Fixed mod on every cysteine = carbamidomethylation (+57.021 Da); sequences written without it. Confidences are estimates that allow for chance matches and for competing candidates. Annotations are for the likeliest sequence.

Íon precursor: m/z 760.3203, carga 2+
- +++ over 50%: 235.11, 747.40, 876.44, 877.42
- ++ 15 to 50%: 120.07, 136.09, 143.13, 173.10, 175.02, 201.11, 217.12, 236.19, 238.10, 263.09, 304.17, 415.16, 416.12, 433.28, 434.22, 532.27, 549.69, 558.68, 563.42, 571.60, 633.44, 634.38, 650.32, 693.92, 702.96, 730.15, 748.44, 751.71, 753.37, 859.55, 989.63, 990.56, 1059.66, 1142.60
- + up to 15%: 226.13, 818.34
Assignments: 120.07 [imm(F)], 175.02 [y1], 235.11 [a2], 263.09 [b2], 304.17 [y2], 415.16 [y3-H2O], 433.28 [y3 or b4-H3PO4], 532.27 [y4], 633.44 [y5], 702.96 [y11++], 747.40 [y6], 876.44 [y7], 989.63 [y8 or b9-H3PO4]
Peptide: DFTS[Phospho]LENTVEER, tentative, 50%; DFT[Phospho]SLENTVEER, tentative, 50%
Positional isomers that this scan does not fully resolve.
Protein's organism: Homo sapiens
Observed mass: 1518.626 Da

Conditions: Origin (species): Homo sapiens. Recorded for this sample: material: formalin-fixed paraffin-embedded brain tissue; clinical group: glioblastoma multiforme. The measurements were made on Orbitrap Fusion Lumos. Fragments were measured at unit resolution, so match them within 0.5 m/z.